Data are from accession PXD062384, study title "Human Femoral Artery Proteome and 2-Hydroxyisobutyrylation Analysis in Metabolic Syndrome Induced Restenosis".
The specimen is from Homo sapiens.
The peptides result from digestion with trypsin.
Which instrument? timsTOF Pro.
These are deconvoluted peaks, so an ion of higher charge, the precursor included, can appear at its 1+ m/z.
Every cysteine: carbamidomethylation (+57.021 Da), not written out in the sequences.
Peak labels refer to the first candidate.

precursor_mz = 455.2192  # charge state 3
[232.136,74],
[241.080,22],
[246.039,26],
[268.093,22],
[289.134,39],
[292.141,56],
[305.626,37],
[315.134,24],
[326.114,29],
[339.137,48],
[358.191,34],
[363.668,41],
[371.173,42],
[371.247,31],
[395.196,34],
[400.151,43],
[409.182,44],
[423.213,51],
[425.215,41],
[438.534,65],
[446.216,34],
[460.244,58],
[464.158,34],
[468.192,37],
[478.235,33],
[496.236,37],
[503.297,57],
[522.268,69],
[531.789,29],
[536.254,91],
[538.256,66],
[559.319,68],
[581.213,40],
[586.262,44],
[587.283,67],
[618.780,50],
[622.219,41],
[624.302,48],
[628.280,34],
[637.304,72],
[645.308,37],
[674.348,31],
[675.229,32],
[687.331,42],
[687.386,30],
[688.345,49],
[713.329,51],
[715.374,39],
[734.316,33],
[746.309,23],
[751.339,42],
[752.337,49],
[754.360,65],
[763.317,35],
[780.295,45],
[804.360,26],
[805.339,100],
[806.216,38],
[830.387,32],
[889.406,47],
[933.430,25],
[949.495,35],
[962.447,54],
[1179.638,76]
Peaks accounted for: 232.136 = y2, 460.244 = y4, 559.319 = y5, 687.386 = y6, 962.447 = y8, 339.137 = b5++, 805.339 = b6, 830.387 = y7-NH3, 586.262 = b10-H2O++
Putative IDs:
1. LCKDCQVIDGR, 0.99
Modified residues: only the fixed ones
Monoisotopic mass: 1362.6384 Da
Explained intensity: 18%
Cleavages seen: 5 of 10